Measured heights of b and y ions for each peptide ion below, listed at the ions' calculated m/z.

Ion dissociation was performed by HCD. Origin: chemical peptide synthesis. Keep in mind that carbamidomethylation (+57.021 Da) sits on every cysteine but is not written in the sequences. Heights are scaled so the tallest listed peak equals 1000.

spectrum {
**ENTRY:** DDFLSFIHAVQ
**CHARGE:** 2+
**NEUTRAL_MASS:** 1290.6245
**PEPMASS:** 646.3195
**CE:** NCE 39
#Ion m/z,Height,Annotation
147.076,140,y1
231.061,1000,b2
246.145,20,y2
378.130,660,b3
454.241,360,y4
491.214,60,b4
567.325,40,y5
578.246,40,b5
714.393,20,y6
725.314,30,b6
801.425,90,y7
838.398,20,b7
914.509,30,y8
975.457,70,b8
1046.494,50,b9
}

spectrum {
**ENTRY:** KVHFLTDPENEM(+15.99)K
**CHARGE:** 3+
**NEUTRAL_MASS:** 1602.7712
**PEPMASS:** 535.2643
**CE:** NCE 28
#Ion m/z,Height,Annotation
147.113,40,y1
228.171,20,b2
256.653,20,b4++
294.148,80,y2
313.195,160,b5++
363.719,140,b6++
365.230,130,b3
382.168,1000,y6++
421.232,710,b7++
423.191,20,y3
439.682,80,y7++
469.758,50,b8++
512.298,110,b4
534.280,40,b9++
537.234,160,y4
591.301,10,b10++
625.382,80,b5
655.822,20,b11++
666.276,80,y5
688.811,10,y11++
726.430,40,b6
763.329,400,y6
841.457,180,b7
878.356,60,y7
979.404,50,y8
}

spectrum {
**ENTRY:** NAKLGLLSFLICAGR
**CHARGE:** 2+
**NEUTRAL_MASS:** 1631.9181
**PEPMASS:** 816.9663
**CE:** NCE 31
#Ion m/z,Height,Annotation
175.119,62,y1
186.087,88,b2
232.140,38,y2
303.178,38,y3
314.182,162,b3
427.266,462,b4
463.208,125,y4
484.288,100,b5
576.292,112,y5
597.372,162,b6
689.376,125,y6
710.456,112,b7
724.426,363,y13++
759.945,50,y14++
836.445,175,y7
923.477,575,y8
944.556,25,b9
1036.561,525,y9
1057.641,25,b10
1149.645,162,y10
1206.666,1000,y11
1319.750,712,y12
1447.845,50,y13
}

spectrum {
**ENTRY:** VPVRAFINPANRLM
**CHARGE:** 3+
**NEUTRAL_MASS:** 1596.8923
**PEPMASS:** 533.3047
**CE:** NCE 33
#Ion m/z,Height,Annotation
150.058,150,y1
197.128,60,b2
263.142,30,y2
335.705,70,b6++
351.192,550,y6++
392.247,20,b7++
408.213,40,y7++
419.243,30,y3
449.269,60,b8++
452.298,10,b4
523.335,40,b5
533.286,510,y4
604.324,290,y5
651.859,30,y11++
668.386,20,b12++
670.404,330,b6
701.376,1000,y6
724.928,40,b13++
749.919,480,y13++
783.488,210,b7
815.419,130,y7
897.531,260,b8
}

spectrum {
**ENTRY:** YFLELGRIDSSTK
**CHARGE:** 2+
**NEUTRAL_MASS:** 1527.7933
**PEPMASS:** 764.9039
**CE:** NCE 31
#Ion m/z,Height,Annotation
147.113,569,y1
248.160,328,y2
311.139,1000,b2
335.193,155,y3
422.225,672,y4
424.223,259,b3
488.775,86,y9++
537.251,172,y5
609.838,621,y11++
683.372,431,y12++
863.458,500,y8
879.472,121,b7
976.542,448,y9
992.556,121,b8
1105.585,621,y10
1107.583,535,b9
1194.615,172,b10
1218.669,776,y11
1281.647,155,b11
1365.737,103,y12
1382.695,259,b12
}

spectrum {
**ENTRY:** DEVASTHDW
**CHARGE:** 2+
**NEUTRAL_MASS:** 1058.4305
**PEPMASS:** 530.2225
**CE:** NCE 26
#Ion m/z,Height,Annotation
205.097,20,y1
245.077,1000,b2
320.124,20,y2
344.145,290,b3
408.188,100,y7++
415.182,70,b4
457.183,70,y3
558.231,70,y4
645.263,360,y5
716.300,930,y6
815.368,530,y7
855.348,10,b8
}

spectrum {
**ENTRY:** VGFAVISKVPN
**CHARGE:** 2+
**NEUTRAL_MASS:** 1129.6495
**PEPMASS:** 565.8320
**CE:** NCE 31
#Ion m/z,Height,Annotation
133.061,30,y1
157.097,60,b2
230.114,1000,y2
304.166,380,b3
329.182,80,y3
375.203,500,b4
378.734,20,y7++
457.277,70,y4
474.271,180,b5
544.309,310,y5
587.355,60,b6
657.393,410,y6
756.461,190,y7
802.482,170,b8
827.499,100,y8
901.551,280,b9
1031.588,30,y10
}

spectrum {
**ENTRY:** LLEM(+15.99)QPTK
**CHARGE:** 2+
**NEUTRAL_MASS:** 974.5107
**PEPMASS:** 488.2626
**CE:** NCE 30
#Ion m/z,Height,Annotation
147.113,220,y1
227.175,260,b2
248.160,40,y2
345.213,290,y3
356.218,10,b3
431.721,130,y7++
473.272,50,y4
620.307,220,y5
749.350,1000,y6
862.434,390,y7
}